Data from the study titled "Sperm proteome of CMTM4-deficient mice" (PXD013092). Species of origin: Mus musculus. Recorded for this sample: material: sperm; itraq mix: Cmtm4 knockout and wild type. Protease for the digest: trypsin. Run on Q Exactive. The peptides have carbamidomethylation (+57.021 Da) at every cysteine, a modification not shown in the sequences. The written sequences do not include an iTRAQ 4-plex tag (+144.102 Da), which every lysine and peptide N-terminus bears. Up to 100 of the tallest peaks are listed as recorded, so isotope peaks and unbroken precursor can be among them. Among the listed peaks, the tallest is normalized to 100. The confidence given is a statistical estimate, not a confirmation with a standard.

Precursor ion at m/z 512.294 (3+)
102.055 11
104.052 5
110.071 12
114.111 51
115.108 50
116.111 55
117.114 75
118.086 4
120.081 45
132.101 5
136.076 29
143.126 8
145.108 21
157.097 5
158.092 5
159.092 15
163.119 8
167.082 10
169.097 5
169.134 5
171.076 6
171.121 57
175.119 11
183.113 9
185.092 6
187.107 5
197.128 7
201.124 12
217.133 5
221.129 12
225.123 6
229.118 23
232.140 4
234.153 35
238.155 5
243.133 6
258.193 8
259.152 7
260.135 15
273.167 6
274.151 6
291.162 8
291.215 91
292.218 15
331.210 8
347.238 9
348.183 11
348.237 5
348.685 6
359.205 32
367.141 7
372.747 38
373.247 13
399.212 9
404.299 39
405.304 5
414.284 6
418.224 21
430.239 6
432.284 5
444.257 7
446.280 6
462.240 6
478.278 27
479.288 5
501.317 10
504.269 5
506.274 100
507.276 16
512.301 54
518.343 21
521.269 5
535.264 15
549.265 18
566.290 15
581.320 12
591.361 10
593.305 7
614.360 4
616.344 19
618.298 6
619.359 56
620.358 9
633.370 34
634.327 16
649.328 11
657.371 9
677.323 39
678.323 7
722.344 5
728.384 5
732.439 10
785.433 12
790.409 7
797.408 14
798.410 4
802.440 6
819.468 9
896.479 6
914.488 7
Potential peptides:
1. DVFLPSVDNLK (0.99)
Modified residues: only the fixed ones; Molecular formula: C65[13C]6H115N15[15N]2O20; Share of listed intensity explained: 53%; Bonds covered: 10 of 10; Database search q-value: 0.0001; Precursor neutral mass: 1533.860 Da; Stretches of unproven order: none
Peak labels: 114.111 -> reporter | 115.108 -> reporter | 116.111 -> reporter | 117.114 -> reporter | 120.081 -> imm(F) | 145.108 -> intact tag | 157.097 -> internal PS-CO | 167.082 -> internal PS-H2O | 169.097 -> internal SV-H2O | 185.092 -> internal PS | 187.107 -> internal SV | 232.140 -> a1+ | 260.135 -> b1+ | 291.215 -> y1+ | 292.218 -> y1+ iso1 | 331.210 -> a2+ | 359.205 -> b2+ | 404.299 -> y2+ | 405.304 -> y2+ iso1 | 478.278 -> a3+ | 501.317 -> y3-NH3+ | 506.274 -> b3+ | 507.276 -> b3+ iso1 | 518.343 -> y3+ | 591.361 -> a4+ | 616.344 -> y4-NH3+ | 619.359 -> b4+ | 620.358 -> b4+ iso1 | 633.370 -> y4+ | 732.439 -> y5+ | 785.433 -> b6-H2O+ | 802.440 -> y6-NH3+ | 819.468 -> y6+